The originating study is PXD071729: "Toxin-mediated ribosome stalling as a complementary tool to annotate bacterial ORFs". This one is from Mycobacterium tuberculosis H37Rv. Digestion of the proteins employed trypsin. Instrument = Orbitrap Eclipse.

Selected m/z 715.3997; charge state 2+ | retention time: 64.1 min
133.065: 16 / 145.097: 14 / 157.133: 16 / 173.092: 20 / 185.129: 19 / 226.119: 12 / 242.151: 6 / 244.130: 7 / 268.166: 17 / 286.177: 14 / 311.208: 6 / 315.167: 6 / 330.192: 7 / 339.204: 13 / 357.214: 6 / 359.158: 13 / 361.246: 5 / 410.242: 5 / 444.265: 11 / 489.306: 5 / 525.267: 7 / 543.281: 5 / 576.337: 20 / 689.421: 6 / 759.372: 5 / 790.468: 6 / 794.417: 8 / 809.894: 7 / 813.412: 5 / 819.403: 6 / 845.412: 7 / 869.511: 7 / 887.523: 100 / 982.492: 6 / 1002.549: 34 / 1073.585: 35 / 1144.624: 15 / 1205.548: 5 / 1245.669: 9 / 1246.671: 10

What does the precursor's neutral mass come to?
1428.785 Da, calculated as (m/z − 1.00728) × 2.

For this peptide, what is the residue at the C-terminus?
Residue: lysine (K).

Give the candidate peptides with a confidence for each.
- LATAADPTISQTLK (confidence 99%)

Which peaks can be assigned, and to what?
y8 = 887.523; y10 = 1073.585; y9 = 1002.549; y5 = 576.337; internal AT = 173.092; b2 = 185.129; b3-H2O = 268.166; a2 = 157.133; y11 = 1144.624; internal AT-CO = 145.097; b3 = 286.177; b4-H2O = 339.204; internal TAAD = 359.158; internal ATA-H2O = 226.119; y8++ = 444.265; y12 isotope = 1246.671; y12 = 1245.669; b6-H2O = 525.267; internal ATA = 244.130; y8-H2O = 869.511; internal ATAA = 315.167; y7 = 790.468; y6 = 689.421; b4 = 357.214; y3 = 361.246; y4 = 489.306; b6 = 543.281; b5-H2O = 410.242

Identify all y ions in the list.
y3, y4, y5, y6, y7, y8, y9, y10, y11 and y12.

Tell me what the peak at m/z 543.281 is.
m/z 543.281 is labelled b6, which refers to the first 6 residues (LATAAD), charge 1+.

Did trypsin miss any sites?
Zero.

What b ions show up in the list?
b2, b3, b4 and b6.